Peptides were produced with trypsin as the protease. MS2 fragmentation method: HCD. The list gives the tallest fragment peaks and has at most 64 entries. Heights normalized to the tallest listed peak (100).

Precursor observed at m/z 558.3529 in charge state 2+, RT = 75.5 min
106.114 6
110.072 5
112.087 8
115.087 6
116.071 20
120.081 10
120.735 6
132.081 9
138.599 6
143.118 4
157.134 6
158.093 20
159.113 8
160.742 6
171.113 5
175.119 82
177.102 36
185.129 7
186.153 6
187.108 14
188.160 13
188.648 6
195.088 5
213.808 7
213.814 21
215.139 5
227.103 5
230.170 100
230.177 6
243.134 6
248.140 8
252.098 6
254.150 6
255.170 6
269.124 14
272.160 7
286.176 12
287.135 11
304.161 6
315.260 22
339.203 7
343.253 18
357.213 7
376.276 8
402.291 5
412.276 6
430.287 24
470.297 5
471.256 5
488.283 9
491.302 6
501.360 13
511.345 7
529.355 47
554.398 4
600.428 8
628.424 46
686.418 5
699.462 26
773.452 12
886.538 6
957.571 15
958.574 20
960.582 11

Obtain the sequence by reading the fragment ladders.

Precursor m/z 558.3529, charge 2+, neutral mass 1114.691 Da.

y ions in order from the C-terminus, measured from water plus a proton (19.018):
y1 175.119: +156.101 = R
y2 304.161: +129.042 = E
y4 488.283: +184.122 = a gap that may be A + L/I (this step gives no order)
y6 686.418: +198.135 = perhaps V + V
y7 773.452: +87.034 = S
Last y -> MH+ (whole peptide): 342.25 = L/I with the terminal +229.16

b fragments, read from the N-terminus, starting with one proton (1.007):
b1 343.253: +342.246 = L/I with the terminal +229.16
b2 430.287: +87.034 = S
b3 529.355: +99.068 = V
b4 628.424: +99.069 = V
b5 699.462: +71.038 = A
What is left from the last b ion to MH+ less water: 398.23 = a stretch that the mass alone does not identify

Given the precursor mass, the b ion at 699.462 and the y ion at 304.161 break bonds that are 113.08 apart: L/I

Sequence matched: (tmt)-LSVVALER (theoretical mass 1114.691 Da). These steps cannot tell L from I.

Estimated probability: 0.99
Assignments: 112.087 is immonium R-NH3, 143.118 is int VA-CO, 157.134 is int AL-CO, 158.093 is y1-NH3, 159.113 is int SV-CO, 171.113 is int VA, 175.119 is y1, 185.129 is int AL, 187.108 is int SV, 215.139 is int LE-CO, 230.170 is tag ion, 243.134 is int LE, 286.176 is int SVV, 287.135 is y2-NH3, 304.161 is y2, 315.260 is a1, 343.253 is b1, 357.213 is int SVVA, 402.291 is a2, 412.276 is b2-H2O, 430.287 is b2, 471.256 is y4-NH3, 488.283 is y4, 501.360 is a3, 511.345 is b3-H2O, 529.355 is b3, 600.428 is a4, 628.424 is b4, 686.418 is y6, 699.462 is b5, 773.452 is y7